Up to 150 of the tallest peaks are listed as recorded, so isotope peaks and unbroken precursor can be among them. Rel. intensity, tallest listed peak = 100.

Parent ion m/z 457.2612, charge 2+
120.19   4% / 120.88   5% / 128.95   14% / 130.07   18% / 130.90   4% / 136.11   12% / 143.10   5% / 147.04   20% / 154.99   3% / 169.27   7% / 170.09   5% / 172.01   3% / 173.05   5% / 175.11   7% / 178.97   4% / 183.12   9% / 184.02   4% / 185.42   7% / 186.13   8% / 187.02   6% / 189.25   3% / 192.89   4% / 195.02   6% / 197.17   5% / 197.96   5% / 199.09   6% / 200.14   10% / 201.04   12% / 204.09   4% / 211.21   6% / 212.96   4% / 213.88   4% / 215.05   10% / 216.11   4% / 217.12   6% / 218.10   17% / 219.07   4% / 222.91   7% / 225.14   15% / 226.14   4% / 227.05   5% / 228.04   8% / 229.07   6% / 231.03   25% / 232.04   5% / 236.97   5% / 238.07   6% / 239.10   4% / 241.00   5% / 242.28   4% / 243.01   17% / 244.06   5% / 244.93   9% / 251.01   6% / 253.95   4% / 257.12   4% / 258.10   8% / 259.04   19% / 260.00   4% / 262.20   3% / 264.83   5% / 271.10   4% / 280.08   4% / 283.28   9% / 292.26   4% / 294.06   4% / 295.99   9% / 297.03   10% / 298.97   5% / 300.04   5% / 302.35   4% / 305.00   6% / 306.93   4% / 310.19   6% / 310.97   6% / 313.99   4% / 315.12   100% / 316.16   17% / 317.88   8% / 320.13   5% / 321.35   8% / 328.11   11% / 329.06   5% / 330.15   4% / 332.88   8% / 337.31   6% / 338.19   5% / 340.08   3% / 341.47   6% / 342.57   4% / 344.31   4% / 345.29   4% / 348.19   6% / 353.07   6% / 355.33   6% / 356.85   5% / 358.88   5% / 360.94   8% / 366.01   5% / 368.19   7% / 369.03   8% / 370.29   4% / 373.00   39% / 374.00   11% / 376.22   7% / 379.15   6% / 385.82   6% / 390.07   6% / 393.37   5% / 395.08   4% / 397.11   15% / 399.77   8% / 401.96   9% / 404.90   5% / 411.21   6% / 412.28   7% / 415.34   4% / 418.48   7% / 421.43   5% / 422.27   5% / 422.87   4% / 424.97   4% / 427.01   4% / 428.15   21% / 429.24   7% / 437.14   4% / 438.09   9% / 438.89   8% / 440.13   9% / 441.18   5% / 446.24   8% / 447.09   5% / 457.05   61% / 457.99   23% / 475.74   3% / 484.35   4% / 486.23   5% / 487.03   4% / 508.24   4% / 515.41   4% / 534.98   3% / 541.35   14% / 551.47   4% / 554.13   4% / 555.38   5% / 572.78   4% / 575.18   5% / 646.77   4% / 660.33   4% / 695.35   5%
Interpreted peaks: 147.04 (y1 +K) | 218.10 (y2 +A) | 315.12 (y3 +P) | 428.15 (y4 +I) | 541.35 (y5 +L) | 328.11 (y6 2+ +N) | 401.96 (y7 2+ +F) | 259.04 (b2 +[Ammonia-loss]-QF) | 373.00 (b3 +N) | 128.95 (y1-H2O) | 130.07 (y1-NH3) | 200.14 (y2-H2O) | 201.04 (y2-NH3) | 241.00 (b2-H2O) | 231.03 (a2) | 374.00 (b3 isotope) | 429.24 (y4 isotope)
First choice: [Ammonia-loss]-QFNLIPAK
Chance of being right: 99%
Mods: ammonia loss on the N-terminus | Calculated mass: 912.5069 Da | Error: +1.0 ppm | Share of listed intensity explained: 30% | Species: Rattus norvegicus | Observed mass: 912.508 Da | Residues the ladder does not order: none

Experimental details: The sample derives from Rattus norvegicus. Sample details: strain: Sprague Dawley; material: ventral tegmental area tissue; extract: RIPA lysate, SDS-PAGE in-gel trypsin digest. Instrument: Orbitrap Fusion Lumos. Fragments were measured at unit resolution, so match them within 0.5 m/z.